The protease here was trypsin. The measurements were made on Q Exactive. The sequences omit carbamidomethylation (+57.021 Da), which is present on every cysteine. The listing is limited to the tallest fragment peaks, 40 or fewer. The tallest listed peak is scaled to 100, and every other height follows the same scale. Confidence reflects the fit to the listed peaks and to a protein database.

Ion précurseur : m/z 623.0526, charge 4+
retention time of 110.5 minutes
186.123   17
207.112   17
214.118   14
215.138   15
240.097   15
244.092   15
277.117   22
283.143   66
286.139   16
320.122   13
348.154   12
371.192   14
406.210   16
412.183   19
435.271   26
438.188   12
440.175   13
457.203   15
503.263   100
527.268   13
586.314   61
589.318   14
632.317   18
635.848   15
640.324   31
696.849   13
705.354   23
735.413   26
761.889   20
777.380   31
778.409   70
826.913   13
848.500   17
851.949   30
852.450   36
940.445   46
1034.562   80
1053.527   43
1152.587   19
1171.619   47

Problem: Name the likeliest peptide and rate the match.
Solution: GGENVYAFEIEQVIYHHPCVK, probability 99%

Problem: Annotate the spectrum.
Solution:
ion	m/z
y3	406.21
y4	503.26
y5	640.32
y6	777.38
y7	940.45
y8	1053.53
y8²⁺	527.27
y9	1152.59
y11²⁺	705.35
y12²⁺	761.89
b3	244.09
b5	457.20
y10-NH3²⁺	632.32
b5-NH3	440.18
internal AFE	348.15
internal IEQ	371.19
internal YHH	438.19
Likely also present: YFGDIVHGELGKDLFR/3 at m/z 622.66, with y3 435.27, y6 735.41, y7 848.50, y9 1034.56, y10 1171.62